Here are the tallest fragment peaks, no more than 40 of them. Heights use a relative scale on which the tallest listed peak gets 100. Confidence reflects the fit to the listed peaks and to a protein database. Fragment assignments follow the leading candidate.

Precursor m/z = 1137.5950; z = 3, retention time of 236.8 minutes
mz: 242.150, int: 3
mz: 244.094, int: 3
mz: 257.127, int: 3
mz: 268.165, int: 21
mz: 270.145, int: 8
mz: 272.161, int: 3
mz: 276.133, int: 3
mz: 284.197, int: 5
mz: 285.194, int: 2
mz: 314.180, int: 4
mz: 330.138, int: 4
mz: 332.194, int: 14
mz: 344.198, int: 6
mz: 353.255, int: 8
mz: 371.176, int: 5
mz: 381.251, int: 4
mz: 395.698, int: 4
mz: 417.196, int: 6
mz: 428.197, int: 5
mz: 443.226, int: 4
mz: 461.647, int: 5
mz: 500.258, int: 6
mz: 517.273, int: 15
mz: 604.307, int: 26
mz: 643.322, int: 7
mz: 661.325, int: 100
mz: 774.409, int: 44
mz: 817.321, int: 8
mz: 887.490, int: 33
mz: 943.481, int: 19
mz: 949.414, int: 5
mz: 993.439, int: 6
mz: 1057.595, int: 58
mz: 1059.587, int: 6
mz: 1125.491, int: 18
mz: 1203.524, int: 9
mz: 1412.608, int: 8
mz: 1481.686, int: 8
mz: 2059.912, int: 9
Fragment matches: {"332.194": "y3", "517.273": "y6", "604.307": "y7", "661.325": "y8", "774.409": "y9", "887.490": "y10", "1057.595": "y12", "417.196": "b4", "1125.491": "b10", "314.180": "y3-H2O", "443.226": "y5-NH3", "643.322": "y8-H2O", "270.145": "b3-H2O", "244.094": "int. QD", "268.165": "int. PLG", "272.161": "int. TLG", "284.197": "int. LGI", "371.176": "int. C[+57.0215]PL", "381.251": "int. PLGI", "428.197": "int. C[+57.0215]PLG"}
Candidate: STVEFGQDNFLTC[+57.0215]PLGILFTLGILLGSGGAQGK [good]
Modifications: carbamidomethylation on C13
Elemental formula: C154H244N38O47S
Calculated mass: 3409.7592 Da
From protein: Serpin, putative (G4LYU6)
Observed mass: 3409.763 Da
Order not fixed by the main ion series: S1-E4, F5-F10, L11-L21, G22-I23, G28-A30, Q31-K33

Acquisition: The biological source of the sample is Schistosoma mansoni. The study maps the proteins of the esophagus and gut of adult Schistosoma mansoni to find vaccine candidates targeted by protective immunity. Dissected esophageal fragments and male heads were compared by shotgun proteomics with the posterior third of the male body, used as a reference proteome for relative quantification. Adult worms perfused from mice at 45 days, fixed in RNAlater, microdissected; sonicated, RapiGest denaturation, reduction/alkylation, trypsin digestion; nano-LC-MS/MS DDA on Q Exactive HF, Orbitrap Fusion (CID/HCD) or Q Exactive (geLC). The sample: material: male posterior third (back end); time: adult, 45 days after mouse infection; sex: male. The proteins underwent trypsin digestion.